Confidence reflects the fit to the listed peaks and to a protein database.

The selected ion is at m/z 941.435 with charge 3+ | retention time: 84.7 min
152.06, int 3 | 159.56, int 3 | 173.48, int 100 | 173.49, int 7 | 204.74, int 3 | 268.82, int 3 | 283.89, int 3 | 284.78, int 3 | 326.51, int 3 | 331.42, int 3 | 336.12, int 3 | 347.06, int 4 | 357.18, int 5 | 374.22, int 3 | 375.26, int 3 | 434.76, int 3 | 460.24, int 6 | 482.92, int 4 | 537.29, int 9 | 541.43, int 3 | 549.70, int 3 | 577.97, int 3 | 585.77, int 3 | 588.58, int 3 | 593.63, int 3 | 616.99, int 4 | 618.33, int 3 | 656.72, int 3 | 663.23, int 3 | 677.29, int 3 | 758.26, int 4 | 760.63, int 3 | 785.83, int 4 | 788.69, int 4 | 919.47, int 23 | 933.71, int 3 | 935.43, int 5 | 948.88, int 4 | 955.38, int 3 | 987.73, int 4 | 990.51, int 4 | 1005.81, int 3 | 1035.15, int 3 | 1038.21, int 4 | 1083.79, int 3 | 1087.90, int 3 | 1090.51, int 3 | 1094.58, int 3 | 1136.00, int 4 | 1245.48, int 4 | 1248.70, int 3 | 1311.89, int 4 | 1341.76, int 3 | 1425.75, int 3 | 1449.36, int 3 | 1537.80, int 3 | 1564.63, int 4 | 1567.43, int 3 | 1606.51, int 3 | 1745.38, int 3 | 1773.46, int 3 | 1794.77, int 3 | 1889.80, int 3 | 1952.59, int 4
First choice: YGDVNQDYC[Carbamidomethyl]VVQEVYAPGEVPAGHR
Estimated confidence: very likely
Competing matches: none
Mods: carbamidomethylation on C9
Calculated mass: 2821.2766 Da
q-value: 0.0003
From protein: PPM-type phosphatase domain-containing protein (CHLRE_03g198000v5, A0A2K3DYR9)
Precursor neutral mass: 2821.283 Da
Peak annotations: y5 at 537.29, y9 at 919.47, y9(2+) at 460.24, y10 at 990.51, b3 at 336.12, b6 at 677.29, b8 at 955.38, prec-18(3+) at 935.43

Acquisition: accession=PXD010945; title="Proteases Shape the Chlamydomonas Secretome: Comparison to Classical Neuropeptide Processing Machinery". organism=Chlamydomonas reinhardtii. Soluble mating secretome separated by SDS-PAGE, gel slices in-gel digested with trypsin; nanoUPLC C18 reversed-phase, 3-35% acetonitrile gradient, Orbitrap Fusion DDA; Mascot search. The sample: material: soluble secretome of mating gametes; extract: SDS-PAGE gel slice, tryptic digest. The digest was prepared with trypsin. The spectra come from Orbitrap Fusion, and fragmentation was by HCD.